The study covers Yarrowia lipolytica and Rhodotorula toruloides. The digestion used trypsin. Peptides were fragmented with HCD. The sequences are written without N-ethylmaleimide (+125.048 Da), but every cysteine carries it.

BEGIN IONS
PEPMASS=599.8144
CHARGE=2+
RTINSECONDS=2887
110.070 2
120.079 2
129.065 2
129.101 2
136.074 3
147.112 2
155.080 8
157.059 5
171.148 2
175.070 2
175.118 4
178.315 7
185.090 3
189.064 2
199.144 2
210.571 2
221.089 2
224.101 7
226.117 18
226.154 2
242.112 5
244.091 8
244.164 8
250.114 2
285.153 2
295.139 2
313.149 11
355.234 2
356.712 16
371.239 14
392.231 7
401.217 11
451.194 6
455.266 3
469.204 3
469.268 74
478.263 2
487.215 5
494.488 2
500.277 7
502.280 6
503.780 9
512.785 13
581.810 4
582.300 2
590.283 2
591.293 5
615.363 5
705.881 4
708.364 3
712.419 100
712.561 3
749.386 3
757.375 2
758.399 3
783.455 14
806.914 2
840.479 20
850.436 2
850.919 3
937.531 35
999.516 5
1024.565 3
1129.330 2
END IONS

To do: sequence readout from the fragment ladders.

The precursor at m/z 599.8144 with charge 2+ has a neutral mass of 1197.614 Da.

The y-ion series, read from the C-terminus, with a start of 19.018 (water plus a proton):
y1 175.118: +156.100 = R
y3 371.239: +196.121 = tentatively P + V, order unknown
y4 502.280: +131.041 = M
y5 615.363: +113.083 = L/I
y6 712.419: +97.056 = P
y7 783.455: +71.036 = A
y8 840.479: +57.024 = G
y9 937.531: +97.052 = P
y10 1024.565: +87.034 = S
Delta mass, final y ion to intact peptide (MH+): 174.06 = possibly S + S

Reading from the N-terminal end, the b series starts at a proton (1.007):
b2 175.070: +174.063 = possibly S + S
b? 487.215: +312.145 = a gap (residues unknown)

Putting the steps together: [174.063 Da]SPGAPLM[196.121 Da]R. This is not a full sequence. Read L as L or I.

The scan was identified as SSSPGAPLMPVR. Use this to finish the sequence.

- SS: calculated 174.064, observed 174.063
- PV: calculated 196.121, observed 196.121
The whole peptide comes to 1197.618 Da, against 1197.614 measured.

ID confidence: 0.99
Assigned peaks:
mz,ion
175.118,y1
371.239,y3
502.280,y4
615.363,y5
712.419,y6
356.712,y6 2+
783.455,y7
392.231,y7 2+
840.479,y8
937.531,y9
469.268,y9 2+
1024.565,y10
512.785,y10 2+
175.070,b2
487.215,b6
503.780,y10-H2O 2+
157.059,b2-H2O
244.091,b3-H2O
469.204,b6-H2O
129.065,internal GA
155.080,internal PG
224.101,internal SPG-H2O
226.117,internal PGA
242.112,internal SPG
313.149,internal SPGA